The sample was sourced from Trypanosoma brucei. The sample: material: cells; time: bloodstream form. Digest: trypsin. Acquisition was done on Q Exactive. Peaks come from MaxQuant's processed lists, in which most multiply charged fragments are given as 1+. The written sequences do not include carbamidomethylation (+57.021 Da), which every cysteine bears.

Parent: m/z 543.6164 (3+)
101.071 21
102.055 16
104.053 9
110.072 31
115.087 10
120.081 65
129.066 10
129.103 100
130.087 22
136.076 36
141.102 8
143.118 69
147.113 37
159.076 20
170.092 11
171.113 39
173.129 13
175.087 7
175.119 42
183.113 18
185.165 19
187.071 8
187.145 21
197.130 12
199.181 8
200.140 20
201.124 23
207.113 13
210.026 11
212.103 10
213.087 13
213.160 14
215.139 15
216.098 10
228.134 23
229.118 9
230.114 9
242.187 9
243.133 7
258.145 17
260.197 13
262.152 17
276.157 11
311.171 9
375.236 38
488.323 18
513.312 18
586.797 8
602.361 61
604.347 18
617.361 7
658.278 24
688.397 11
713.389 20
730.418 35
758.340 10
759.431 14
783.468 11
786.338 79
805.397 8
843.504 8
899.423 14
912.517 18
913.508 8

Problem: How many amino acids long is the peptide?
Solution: Number of residues: 14.

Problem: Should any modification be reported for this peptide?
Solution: The answer is no.

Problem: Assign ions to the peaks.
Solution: 175.119: y1+, 262.152: y2+, 375.236: y3+, 488.323: y4+, 602.361: y5+, 730.418: y6+, 843.504: y7+, 187.071: b2+, 658.278: b6+, 786.338: b7+, 899.423: b8+, 713.389: y6-NH3+, 159.076: a2+, 758.340: a7+, 101.071: imm. Q, 102.055: imm. E

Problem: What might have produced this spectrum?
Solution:
  DADREAQLQNILSR - 0.99